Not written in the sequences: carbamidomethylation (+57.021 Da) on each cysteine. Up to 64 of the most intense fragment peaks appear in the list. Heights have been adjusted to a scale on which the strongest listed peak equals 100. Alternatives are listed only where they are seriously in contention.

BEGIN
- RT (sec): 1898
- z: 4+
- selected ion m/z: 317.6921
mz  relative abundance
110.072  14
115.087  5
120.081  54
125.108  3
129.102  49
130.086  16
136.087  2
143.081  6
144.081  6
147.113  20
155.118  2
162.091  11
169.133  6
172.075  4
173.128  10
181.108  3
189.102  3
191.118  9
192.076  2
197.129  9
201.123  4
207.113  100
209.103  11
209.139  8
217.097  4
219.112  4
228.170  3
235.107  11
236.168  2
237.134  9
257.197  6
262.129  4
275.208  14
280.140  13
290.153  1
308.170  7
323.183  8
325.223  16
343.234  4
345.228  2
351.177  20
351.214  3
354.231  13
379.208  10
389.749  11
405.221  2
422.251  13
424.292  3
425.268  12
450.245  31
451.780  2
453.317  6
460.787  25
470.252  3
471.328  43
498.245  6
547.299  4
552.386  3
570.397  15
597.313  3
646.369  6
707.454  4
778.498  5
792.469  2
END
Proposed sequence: LSFAAAHVPVKK
Confidence: 0.99
Modifications: none; Theoretical neutral mass: 1266.7448 Da; Error: -4.4 ppm; Explained intensity: 55%; Bonds covered: 9 of 11; Species: Homo sapiens; Order not fixed by the main ion series: L1-S2, P9-V10
Assigned peaks:
110.072  imm H
120.081  imm F
129.102  y1-H2O
130.086  y1-NH3
147.113  y1
173.128  a2
201.123  b2
236.168  y4(2+)
257.197  y2-H2O
275.208  y2
280.140  int AAH
308.170  int AHV
325.223  int PVK
351.177  int AAAH
354.231  y6(2+)
379.208  int AAHV
389.749  y7(2+)
405.221  int AHVP
424.292  int VPVK
425.268  y8(2+)
453.317  y4-H2O
460.787  y9(2+)
471.328  y4
570.397  y5
707.454  y6
778.498  y7

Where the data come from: The sample analysed here came from Homo sapiens. Ion dissociation was performed by HCD.